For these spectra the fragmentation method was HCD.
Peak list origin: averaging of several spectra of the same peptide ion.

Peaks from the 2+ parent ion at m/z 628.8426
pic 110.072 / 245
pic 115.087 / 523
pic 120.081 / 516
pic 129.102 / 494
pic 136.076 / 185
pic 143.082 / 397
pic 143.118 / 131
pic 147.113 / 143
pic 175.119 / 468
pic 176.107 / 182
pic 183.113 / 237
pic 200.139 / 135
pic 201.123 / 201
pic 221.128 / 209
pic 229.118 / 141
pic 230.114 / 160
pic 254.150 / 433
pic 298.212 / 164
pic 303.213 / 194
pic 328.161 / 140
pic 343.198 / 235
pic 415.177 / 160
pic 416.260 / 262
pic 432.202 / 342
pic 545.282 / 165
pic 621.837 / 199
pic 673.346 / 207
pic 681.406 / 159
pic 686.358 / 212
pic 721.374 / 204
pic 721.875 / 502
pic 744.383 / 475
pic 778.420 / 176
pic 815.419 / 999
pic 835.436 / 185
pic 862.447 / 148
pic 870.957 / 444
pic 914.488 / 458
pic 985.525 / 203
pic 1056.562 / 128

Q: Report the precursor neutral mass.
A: M = (m/z − 1.00728) × 2 = 1255.671 Da.

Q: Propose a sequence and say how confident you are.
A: LSAAVAAQLPC(cam)R, probability 99%

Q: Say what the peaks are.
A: 175.119 y1, 432.202 y3, 545.282 y4, 673.346 y5, 744.383 y6, 815.419 y7, 914.488 y8, 985.525 y9, 1056.562 y10, 201.123 b2, 343.198 b4, 415.177 y3-NH3, 183.113 b2-H2O, 254.150 b3-H2O, 115.087 int(AA-CO), 143.082 int(AA), 230.114 int(SAA)